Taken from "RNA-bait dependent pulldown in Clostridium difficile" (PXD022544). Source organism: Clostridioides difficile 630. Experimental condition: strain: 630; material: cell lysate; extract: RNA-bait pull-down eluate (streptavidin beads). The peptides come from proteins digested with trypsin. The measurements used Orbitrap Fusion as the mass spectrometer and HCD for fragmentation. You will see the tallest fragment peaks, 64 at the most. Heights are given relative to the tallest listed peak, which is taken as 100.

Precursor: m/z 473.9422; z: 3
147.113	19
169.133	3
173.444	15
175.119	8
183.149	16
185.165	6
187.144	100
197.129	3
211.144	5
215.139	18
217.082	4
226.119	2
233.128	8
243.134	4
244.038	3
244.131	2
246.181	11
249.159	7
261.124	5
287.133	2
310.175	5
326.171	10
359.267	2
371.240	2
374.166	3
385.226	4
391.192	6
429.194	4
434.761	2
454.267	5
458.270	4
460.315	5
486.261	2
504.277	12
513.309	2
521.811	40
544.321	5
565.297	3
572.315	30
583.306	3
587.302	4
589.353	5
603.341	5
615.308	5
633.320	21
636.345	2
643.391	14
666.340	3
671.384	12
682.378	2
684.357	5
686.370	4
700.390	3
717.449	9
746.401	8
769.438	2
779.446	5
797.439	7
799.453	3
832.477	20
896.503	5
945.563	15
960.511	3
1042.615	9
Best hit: TLYPLDKETIVK
ID confidence: 99%
Calculated mass: 1418.8021 Da | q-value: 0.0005
Identified fragments: 147.113 y1 | 183.149 int(PL-CO) | 187.144 a2 | 197.129 b2-H2O | 211.144 int(PL) | 215.139 b2 | 233.128 int(YP-CO) | 244.131 int(DK) | 246.181 y2 | 261.124 int(YP) | 326.171 int(PLD) | 359.267 y3 | 454.267 int(PLDK) | 460.315 y4 | 521.811 y9^2 | 583.306 int(PLDKE) | 589.353 y5 | 603.341 y10^2 | 684.357 int(PLDKET) | 717.449 y6 | 832.477 y7 | 945.563 y8 | 960.511 b8 | 1042.615 y9